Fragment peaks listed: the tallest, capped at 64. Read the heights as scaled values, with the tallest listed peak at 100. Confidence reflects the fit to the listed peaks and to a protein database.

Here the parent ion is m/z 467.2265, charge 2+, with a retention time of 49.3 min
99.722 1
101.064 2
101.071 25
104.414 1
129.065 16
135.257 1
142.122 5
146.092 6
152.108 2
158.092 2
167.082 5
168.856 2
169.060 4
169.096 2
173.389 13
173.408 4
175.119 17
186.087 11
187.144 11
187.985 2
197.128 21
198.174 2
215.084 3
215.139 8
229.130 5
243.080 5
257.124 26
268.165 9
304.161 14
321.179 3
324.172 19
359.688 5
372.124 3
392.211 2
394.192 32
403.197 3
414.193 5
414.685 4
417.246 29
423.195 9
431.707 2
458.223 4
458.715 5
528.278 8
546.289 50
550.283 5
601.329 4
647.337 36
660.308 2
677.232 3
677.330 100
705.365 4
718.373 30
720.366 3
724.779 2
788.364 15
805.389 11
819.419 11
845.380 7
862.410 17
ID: AGQMELER (0.99)
PTMs: none
Calculated mass: 932.4386 Da
Matched intensity: 62%
Bonds covered: 7 of 7
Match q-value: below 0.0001
Protein: Aminopeptidase (pepN, A0A0D8FXE1)
Precursor neutral mass: 932.438 Da
Explained peaks:
175.12	y1 +R
304.16	y2 +E
417.25	y3 +L
546.29	y4 +E
677.33	y5 +M
805.39	y6 +Q
403.20	y6++
862.41	y7 +G
431.71	y7++
129.07	b2 +AG
257.12	b3 +Q
158.09	y1-NH3
528.28	y4-H2O
660.31	y5-NH3
788.36	y6-NH3
394.19	y6-H2O++
845.38	y7-NH3
423.20	y7-NH3++
101.07	a2
229.13	a3
458.22	precursor-H2O++
458.72	precursor-NH3++
186.09	int GQ

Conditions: The sample material stems from Ferrimicrobium acidiphilum DSM 19497. Sample conditions: run type: fraction series; strain: DSM 19497; material: cells; fraction: basic reverse phase fraction 01. Digestion: trypsin. The mass spectrometer used was Orbitrap Fusion, with HCD as the fragmentation method.